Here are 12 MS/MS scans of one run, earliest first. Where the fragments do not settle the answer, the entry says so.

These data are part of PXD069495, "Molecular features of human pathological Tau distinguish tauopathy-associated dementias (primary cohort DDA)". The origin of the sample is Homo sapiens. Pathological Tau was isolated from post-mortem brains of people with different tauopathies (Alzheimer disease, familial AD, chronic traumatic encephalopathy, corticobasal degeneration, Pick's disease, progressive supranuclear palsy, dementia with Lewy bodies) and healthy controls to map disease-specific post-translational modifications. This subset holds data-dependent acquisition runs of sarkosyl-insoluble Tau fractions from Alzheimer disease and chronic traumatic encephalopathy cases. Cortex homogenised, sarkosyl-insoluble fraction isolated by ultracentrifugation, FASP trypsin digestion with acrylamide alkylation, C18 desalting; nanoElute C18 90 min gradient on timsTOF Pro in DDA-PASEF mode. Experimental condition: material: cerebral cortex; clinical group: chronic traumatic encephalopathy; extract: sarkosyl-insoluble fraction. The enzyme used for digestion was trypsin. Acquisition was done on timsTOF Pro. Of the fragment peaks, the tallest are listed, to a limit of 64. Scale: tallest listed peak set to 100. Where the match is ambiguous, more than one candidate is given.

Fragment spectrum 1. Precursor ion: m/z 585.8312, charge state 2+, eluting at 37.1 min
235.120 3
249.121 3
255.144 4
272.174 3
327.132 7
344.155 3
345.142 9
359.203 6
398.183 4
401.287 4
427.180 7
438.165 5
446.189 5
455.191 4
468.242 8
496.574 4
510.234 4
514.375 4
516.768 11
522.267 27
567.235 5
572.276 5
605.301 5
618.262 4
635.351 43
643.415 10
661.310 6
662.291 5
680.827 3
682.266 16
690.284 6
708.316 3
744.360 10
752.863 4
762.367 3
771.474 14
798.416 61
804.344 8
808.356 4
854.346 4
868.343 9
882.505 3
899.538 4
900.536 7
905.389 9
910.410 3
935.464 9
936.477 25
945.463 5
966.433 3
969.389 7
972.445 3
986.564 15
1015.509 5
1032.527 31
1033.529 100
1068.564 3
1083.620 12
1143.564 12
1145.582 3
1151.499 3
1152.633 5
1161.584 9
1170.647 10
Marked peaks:
y3 401.287
y4 514.375
y5 643.415
y6 771.474
y7 899.538
y8 986.564
y9 1083.620
y7-NH3 882.505
b5-H2O 510.234
prec 1170.647
Best candidate: SPSQQEILLR (fairly high, 90%)
Formula: C50H87N15O17
Precursor error: +6.3 ppm
Backbone bonds with an ion: 7 of 9
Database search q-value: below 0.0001
Protein's organism: Homo sapiens

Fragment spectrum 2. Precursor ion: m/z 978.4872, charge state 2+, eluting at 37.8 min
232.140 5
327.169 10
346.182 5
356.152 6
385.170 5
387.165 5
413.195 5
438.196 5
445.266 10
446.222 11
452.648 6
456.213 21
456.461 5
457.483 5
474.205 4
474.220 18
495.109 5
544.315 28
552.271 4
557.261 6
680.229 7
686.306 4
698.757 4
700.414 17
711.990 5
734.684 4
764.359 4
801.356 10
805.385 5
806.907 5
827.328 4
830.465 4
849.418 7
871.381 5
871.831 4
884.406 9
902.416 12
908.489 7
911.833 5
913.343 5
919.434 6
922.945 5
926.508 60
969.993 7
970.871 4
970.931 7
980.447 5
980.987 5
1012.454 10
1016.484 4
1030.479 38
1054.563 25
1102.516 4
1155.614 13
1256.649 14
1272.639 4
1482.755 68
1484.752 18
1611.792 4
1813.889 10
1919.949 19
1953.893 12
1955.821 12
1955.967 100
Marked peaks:
y2 232.140
y3 346.182
y5 544.315
y7 700.414
y9 926.508
y10 1054.563
y11 1155.614
y12 1256.649
y14 1482.755
y15 1611.792
y17 1813.889
b5 474.220
b8 801.356
b9 902.416
b10 1030.479
y9-H2O 908.489
b4-H2O 327.169
b5-H2O 456.213
b9-H2O 884.406
b10-H2O 1012.454
a5 446.222
prec-NH3++ 969.993
prec 1955.967
Best candidate: AATTEPETTQPEGVVVNGR (high, 99%)
Formula: C81H134N24O32
Precursor error: +0.1 ppm
Backbone bonds with an ion: 11 of 18
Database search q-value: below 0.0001
Protein's organism: Homo sapiens

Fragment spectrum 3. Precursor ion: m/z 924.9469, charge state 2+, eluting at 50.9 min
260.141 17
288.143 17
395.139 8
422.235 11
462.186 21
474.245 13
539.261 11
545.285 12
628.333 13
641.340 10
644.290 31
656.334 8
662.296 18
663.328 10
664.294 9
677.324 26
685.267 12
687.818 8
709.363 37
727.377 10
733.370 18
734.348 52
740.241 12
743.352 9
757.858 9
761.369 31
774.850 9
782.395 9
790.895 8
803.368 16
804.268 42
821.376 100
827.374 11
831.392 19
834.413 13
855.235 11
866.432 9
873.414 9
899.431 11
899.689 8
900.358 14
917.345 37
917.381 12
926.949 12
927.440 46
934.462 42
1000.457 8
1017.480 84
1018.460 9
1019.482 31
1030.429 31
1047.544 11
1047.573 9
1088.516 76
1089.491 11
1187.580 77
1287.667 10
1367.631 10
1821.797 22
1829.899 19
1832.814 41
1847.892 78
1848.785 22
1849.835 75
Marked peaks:
y5 663.328
y8 1017.480
y9 1088.516
y10 1187.580
b2 288.143
b3 462.186
b5 662.296
b6 761.369
y8-NH3 1000.457
b5-H2O 644.290
b6-H2O 743.352
a2 260.141
a6 733.370
Best candidate: C[Propionamide]IC[Propionamide]TVVAPEQNLC[Propionamide]SR (fairly high, 90%)
Formula: C75H129N23O25S3
Precursor error: +5.4 ppm
Backbone bonds with an ion: 6 of 14
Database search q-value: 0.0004
Protein's organism: Homo sapiens

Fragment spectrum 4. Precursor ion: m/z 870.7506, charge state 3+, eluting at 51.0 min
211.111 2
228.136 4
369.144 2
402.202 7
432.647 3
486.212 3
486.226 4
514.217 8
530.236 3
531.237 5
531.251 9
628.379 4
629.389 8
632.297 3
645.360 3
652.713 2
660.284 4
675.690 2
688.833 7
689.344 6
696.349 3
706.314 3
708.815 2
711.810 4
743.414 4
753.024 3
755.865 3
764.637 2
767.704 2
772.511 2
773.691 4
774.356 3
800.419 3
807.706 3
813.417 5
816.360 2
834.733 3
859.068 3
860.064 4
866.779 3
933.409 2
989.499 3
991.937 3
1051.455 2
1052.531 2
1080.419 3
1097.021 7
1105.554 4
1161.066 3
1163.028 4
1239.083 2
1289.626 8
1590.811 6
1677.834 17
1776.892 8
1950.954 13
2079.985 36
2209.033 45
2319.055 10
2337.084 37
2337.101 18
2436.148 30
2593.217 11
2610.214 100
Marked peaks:
y6 628.379
y7 743.414
y12 1289.626
y13++ 688.833
y15 1590.811
y16 1677.834
y17 1776.892
y18 1950.954
y19 2079.985
y20 2209.033
y21 2337.084
b4 402.202
b5 531.237
b6 660.284
b8 933.409
b18++ 991.937
b23 2436.148
y21-H2O 2319.055
b5-NH3 514.217
prec 2610.214
internal VQ 228.136
Best candidate: SSVQEEC[Propionamide]VSTISSSKDEDPLAATR (high, 99%)
Formula: C105H176N30O45S
Precursor error: +6.6 ppm
Backbone bonds with an ion: 12 of 23
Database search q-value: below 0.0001
Protein's organism: Homo sapiens

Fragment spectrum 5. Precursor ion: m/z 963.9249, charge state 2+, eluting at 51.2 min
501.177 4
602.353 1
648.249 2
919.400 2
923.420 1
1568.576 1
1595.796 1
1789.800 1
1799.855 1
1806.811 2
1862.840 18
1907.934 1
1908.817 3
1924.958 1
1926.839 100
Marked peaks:
y5 602.353
y14 1789.800
b4 501.177
b5 648.249
b12 1568.576
prec 1926.839
Best candidate: HM[Oxidation]SEFM[Oxidation]EC[Propionamide]NLNELVK (fairly high, 90%)
Formula: C80H127N21O28S3
Precursor error: +1.6 ppm
Backbone bonds with an ion: 5 of 14
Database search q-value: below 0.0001
Protein's organism: Homo sapiens

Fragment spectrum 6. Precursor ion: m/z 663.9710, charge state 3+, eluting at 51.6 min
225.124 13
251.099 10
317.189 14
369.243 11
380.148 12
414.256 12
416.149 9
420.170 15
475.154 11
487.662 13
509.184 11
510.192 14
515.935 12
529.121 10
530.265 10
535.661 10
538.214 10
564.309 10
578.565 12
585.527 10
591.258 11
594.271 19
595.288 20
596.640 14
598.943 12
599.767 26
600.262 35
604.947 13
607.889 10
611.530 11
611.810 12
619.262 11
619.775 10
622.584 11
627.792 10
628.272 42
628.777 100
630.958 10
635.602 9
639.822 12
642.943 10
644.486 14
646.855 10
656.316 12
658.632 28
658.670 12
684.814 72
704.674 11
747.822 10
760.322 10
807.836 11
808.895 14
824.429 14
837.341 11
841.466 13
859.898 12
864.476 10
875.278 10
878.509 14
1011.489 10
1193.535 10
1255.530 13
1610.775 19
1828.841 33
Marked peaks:
y10++ 599.767
y11 1255.530
y11++ 628.272
y12++ 684.814
y14 1610.775
b2 251.099
b3 380.148
b4 509.184
b11++ 627.792
y10-NH3++ 591.258
y11-H2O++ 619.262
Best candidate: YSEEILGPLDHDDQC[Propionamide]GK (fairly high, 90%)
Formula: C84H128N22O32S
Precursor error: +6.3 ppm
Backbone bonds with an ion: 7 of 16
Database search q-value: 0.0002
Protein's organism: Homo sapiens

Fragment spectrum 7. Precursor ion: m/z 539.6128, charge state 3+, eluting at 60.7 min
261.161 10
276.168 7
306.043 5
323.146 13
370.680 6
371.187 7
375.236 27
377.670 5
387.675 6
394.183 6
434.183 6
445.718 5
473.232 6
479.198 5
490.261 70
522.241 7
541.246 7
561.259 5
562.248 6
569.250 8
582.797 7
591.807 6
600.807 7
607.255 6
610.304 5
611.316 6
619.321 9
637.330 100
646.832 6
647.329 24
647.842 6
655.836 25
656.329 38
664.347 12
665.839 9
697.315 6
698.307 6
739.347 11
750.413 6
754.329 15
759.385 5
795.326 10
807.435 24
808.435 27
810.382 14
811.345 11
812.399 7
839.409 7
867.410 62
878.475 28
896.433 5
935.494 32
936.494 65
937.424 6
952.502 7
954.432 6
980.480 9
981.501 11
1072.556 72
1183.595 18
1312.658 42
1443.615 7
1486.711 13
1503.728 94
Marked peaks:
y5 490.261
y6 637.330
y7 750.413
b8 867.410
b12 1312.658
y5-NH3 473.232
y6-H2O 619.321
Best candidate: HC[Propionamide]LSAANVIFGQTGK (fairly high, 90%)
Formula: C70H113N21O21S
Precursor error: +1.6 ppm
Backbone bonds with an ion: 4 of 14
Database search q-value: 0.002
Protein's organism: Homo sapiens

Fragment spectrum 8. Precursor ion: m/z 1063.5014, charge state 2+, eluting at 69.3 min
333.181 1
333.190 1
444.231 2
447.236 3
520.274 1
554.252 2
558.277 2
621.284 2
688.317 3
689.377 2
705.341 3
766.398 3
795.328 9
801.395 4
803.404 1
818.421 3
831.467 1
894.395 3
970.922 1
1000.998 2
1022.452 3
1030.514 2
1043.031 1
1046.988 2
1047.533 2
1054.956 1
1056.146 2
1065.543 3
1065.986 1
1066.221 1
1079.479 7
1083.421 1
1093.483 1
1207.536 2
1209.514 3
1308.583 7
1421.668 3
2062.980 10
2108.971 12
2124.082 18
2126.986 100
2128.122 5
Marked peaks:
y3 333.190
y4 447.236
y5 621.284
y6 795.328
y7 894.395
y8 1022.452
y9 1079.479
y10 1207.536
y11 1308.583
y12 1421.668
b5 444.231
b6 558.277
b7 705.341
b8 818.421
b10 1047.533
b7-NH3 688.317
b8-NH3 801.395
b10-NH3 1030.514
Best candidate: GALMANFLTQGQVC[Propionamide]C[Propionamide]NGTR (high, 99%)
Formula: C87H144N28O28S3
Precursor error: +0.7 ppm
Backbone bonds with an ion: 12 of 18
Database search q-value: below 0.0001
Protein's organism: Homo sapiens

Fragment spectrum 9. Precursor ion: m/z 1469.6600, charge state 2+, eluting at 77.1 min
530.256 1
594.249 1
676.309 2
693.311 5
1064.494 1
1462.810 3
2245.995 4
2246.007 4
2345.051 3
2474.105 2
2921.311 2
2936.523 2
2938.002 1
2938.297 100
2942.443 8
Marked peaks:
y22 2246.007
y23 2345.051
y24 2474.105
b5 594.249
b6 693.311
prec 2938.297
Best candidate: YSDVEVPASVTGYSFASDGDSGTC[Propionamide]SPLR (low, 60%)

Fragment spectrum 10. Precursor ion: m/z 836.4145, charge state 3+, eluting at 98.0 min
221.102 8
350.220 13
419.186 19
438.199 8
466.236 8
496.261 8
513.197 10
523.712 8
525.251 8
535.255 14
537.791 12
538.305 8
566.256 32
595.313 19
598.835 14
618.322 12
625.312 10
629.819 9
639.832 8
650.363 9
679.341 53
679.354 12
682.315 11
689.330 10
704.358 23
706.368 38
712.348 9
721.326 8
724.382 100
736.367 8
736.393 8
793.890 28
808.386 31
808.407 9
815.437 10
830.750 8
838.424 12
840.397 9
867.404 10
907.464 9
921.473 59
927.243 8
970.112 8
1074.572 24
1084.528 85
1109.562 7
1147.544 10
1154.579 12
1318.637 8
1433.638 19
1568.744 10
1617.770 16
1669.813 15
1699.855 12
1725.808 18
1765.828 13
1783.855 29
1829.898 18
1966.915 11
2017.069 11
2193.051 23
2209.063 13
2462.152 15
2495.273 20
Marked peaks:
y3 419.186
y4 566.256
y5 679.341
y6 808.386
y7 921.473
y8 1084.528
y10 1318.637
y11 1433.638
y15 1783.855
b3 350.220
b5 625.312
b6 724.382
b10 1074.572
b10++ 537.791
b11++ 595.313
b13++ 712.348
b14++ 793.890
b15 1699.855
y15-H2O 1765.828
y17-NH3 1966.915
b6-H2O 706.368
b12-H2O++ 629.819
b14-H2O 1568.744
prec-NH3+++ 830.750
internal DSFY 513.197
Best candidate: VIHC[Propionamide]TVPPGVDSFYLEIFDER (high, 99%)
Formula: C115H171N27O34S
Precursor error: +0.6 ppm
Backbone bonds with an ion: 11 of 20
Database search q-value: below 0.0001
Protein's organism: Homo sapiens

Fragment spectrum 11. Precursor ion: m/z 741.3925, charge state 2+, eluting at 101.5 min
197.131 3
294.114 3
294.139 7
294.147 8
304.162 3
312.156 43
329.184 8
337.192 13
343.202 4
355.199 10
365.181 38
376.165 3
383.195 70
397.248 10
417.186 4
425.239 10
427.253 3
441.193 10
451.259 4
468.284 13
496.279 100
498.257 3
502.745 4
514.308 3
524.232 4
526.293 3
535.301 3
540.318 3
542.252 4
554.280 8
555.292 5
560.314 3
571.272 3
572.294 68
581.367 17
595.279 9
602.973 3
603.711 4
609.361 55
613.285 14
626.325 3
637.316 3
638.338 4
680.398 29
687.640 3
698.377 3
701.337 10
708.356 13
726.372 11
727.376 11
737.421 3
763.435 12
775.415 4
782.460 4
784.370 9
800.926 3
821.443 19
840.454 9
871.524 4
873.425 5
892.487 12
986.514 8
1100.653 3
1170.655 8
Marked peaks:
y5 572.294
y6 701.337
y8 873.425
y9 986.514
b3 312.156
b4 383.195
b5 496.279
b6 609.361
b7 680.398
y5-H2O 554.280
y7-H2O 784.370
b3-H2O 294.147
b4-H2O 365.181
b8-H2O 763.435
b9-H2O 892.487
a2 197.131
a4 355.199
a5 468.284
a6 581.367
internal PVDI 425.239
Best candidate: [Gln->pyro-Glu]-QLSALIATEPVDIE (high, 99%)
Formula: C66H108N14O24
Precursor error: +2.9 ppm
Backbone bonds with an ion: 7 of 13
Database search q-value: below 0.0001
Protein's organism: Homo sapiens

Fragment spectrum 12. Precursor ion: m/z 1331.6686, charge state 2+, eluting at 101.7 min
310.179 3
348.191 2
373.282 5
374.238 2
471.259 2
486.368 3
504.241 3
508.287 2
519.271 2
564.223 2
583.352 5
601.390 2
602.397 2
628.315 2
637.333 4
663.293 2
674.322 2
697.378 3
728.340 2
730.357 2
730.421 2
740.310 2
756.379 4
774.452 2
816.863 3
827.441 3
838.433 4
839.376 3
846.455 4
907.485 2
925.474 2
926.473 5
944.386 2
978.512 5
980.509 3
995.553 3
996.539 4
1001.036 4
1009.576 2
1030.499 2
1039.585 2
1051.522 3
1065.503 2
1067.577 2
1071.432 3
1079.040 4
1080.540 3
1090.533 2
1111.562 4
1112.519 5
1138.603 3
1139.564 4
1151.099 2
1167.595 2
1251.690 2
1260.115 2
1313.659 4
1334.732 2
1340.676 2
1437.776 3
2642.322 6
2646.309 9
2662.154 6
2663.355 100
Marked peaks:
y2 310.179
y7 838.433
y8 925.474
b6 583.352
b10 996.539
b11 1067.577
b12 1138.603
b13 1251.690
b14 1437.776
b9-H2O 907.485
b10-H2O 978.512
a11 1039.585
Best candidate: ELGAVIDQVAAALWDQGSTNEALYK (fairly high, 90%)
Formula: C118H184N30O40
Precursor error: -2.2 ppm
Backbone bonds with an ion: 9 of 24
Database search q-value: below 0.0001
Protein's organism: Homo sapiens